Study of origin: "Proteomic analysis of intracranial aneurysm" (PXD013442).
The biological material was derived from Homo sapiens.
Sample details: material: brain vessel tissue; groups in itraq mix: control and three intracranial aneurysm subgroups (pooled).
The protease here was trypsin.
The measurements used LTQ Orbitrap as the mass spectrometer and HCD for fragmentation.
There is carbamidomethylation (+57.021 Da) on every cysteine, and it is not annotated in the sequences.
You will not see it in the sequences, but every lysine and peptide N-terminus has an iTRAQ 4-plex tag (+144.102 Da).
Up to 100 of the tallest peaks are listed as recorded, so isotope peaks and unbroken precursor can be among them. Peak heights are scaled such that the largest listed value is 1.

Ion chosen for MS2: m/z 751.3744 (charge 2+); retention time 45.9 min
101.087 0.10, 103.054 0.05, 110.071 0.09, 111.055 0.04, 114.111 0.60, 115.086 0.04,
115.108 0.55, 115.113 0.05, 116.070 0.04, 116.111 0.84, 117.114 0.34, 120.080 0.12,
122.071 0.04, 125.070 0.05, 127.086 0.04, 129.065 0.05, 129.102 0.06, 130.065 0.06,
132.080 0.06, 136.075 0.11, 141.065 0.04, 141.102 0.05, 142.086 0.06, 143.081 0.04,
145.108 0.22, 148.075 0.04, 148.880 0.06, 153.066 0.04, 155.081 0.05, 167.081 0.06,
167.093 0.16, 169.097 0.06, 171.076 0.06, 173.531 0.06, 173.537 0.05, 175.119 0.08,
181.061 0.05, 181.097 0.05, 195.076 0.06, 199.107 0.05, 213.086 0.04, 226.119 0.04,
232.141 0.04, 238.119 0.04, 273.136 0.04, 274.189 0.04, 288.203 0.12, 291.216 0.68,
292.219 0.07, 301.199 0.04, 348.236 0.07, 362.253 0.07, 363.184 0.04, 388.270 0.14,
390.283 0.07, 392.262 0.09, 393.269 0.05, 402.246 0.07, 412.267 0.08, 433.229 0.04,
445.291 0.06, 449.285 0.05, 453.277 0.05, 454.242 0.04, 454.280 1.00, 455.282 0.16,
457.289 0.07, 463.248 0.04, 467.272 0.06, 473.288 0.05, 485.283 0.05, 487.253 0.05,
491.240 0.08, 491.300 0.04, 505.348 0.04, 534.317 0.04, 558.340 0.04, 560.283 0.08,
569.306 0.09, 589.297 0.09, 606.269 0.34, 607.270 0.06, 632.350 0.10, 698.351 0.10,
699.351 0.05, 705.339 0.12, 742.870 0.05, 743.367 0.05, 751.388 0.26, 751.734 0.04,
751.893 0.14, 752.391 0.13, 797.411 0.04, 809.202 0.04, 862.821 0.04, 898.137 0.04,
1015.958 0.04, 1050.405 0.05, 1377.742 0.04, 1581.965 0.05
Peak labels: 454.28: y2 | 116.11: reporter | 291.22: y1 | 114.11: reporter | 115.11: reporter | 606.27: b4 | 117.11: reporter | 145.11: cleaved tag | 455.28: y2 iso1 | 705.34: b5 | 136.08: immonium Y | 698.35: y4 | 569.31: y3 | 491.24: b3 | 292.22: y1 iso1 | 607.27: b4 iso1 | 115.11: reporter | 742.87: parent-NH3++ | 699.35: y4 iso1 | 743.37: parent-NH3++ iso1 | 463.25: a3 | 363.18: b2 | 232.14: b1 | 797.41: y5 | 274.19: y1-NH3
Best match: SMQDVVEDYK (prob. 99%)
Calculated monoisotopic mass: 1500.7374 Da
Intensity explained: 55%
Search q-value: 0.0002
Taxon: Homo sapiens
Observed mass: 1500.734 Da
Order taken from the database: none